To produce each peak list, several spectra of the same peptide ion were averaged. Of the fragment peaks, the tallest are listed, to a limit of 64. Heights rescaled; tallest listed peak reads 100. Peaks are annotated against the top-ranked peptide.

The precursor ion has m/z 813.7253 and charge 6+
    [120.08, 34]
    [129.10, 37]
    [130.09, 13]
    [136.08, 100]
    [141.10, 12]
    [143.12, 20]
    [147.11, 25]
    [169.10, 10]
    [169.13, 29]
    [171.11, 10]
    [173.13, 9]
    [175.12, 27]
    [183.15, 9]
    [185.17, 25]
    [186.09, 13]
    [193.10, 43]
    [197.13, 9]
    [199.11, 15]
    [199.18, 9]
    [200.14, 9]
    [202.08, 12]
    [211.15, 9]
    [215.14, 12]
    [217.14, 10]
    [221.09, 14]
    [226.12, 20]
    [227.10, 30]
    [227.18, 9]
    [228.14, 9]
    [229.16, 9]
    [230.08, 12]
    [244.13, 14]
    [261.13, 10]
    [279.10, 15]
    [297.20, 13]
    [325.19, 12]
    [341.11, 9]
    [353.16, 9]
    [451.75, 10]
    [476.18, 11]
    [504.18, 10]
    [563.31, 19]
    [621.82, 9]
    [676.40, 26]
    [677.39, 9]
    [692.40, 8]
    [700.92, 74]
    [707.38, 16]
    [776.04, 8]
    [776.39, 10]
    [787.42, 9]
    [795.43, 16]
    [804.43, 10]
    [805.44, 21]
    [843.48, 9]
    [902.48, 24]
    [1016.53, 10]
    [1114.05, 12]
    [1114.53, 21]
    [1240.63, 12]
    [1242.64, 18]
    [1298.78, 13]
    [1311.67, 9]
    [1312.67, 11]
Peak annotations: 147.11 is y(1) +K, 563.31 is y(5), 676.40 is y(6) +I, 805.44 is y(7) +E, 902.48 is y(8) +P, 451.75 is y(8)^2+, 1016.53 is y(9) +N, 1242.64 is y(11) +PE, 621.82 is y(11)^2+, 221.09 is b(2) +GY, 129.10 is y(1)-18, 130.09 is y(1)-17, 229.16 is y(2)-17, 787.42 is y(7)-18, 504.18 is b(5)-18, 193.10 is a(2), 226.12 is internal PAG, 228.14 is internal AGV, 325.19 is internal PAGV, 353.16 is internal GGTH, 136.08 is immonium Y
ID: GYDN[Deamidated]AGLYDPAGVGGTHVMYVLHHADKPN[Deamidated]LYHGLPENPEISETVK
Confidence: low
Other possibilities: none in contention

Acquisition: The sample material stems from Escherichia coli. The data were collected using HCD fragmentation.